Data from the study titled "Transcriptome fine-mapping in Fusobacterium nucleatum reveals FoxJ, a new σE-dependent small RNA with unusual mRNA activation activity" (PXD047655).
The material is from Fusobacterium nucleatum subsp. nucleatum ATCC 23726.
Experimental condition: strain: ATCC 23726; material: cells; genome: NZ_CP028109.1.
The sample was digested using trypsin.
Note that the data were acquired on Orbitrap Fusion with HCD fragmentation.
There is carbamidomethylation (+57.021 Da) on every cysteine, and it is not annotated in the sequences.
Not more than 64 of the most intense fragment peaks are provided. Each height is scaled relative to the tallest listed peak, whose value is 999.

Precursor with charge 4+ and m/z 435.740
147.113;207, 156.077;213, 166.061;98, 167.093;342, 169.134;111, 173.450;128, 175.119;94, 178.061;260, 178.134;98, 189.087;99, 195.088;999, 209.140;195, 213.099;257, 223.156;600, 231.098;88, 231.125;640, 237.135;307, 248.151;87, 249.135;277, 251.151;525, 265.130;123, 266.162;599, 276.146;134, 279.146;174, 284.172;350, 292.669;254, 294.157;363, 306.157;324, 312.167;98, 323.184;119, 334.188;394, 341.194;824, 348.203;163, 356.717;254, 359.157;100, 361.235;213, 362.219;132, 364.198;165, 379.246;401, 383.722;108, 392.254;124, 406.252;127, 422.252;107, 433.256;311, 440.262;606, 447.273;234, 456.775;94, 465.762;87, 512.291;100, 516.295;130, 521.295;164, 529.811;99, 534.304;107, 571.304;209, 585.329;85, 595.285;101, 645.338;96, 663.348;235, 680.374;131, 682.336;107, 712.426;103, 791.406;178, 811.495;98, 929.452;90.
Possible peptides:
#1 KHIPVHVTEQMVGHK (prob. 0.99)
Modified residues: none
Elemental formula: C77H126N24O20S
Bonds covered: 11 of 14
Source protein: Small ribosomal subunit protein uS19 (rpsS, Q8RIF9)
Residues: 57-71
Protein's organism: Fusobacterium nucleatum
Observed mass: 1738.931 Da
Identified fragments:
147.113: y1
284.172: y2
341.194: y3
440.262: y4
571.304: y5
929.452: y8
266.162: b2
379.246: b3
712.426: b6
356.717: b6^2
811.495: b7
406.252: b7^2
456.775: b8^2
521.295: b9^2
585.329: b10^2
323.184: y3-H2O
422.252: y4-H2O
682.336: y6-NH3
248.151: b2-H2O
249.135: b2-NH3
361.235: b3-H2O
362.219: b3-NH3
348.203: b6-NH3^2
512.291: b9-H2O^2
294.157: int(VGH)
334.188: int(PVH)
359.157: int(TEQ)
433.256: int(PVHV)
447.273: int(HIPV)
534.304: int(PVHVT)
663.348: int(PVHVTE)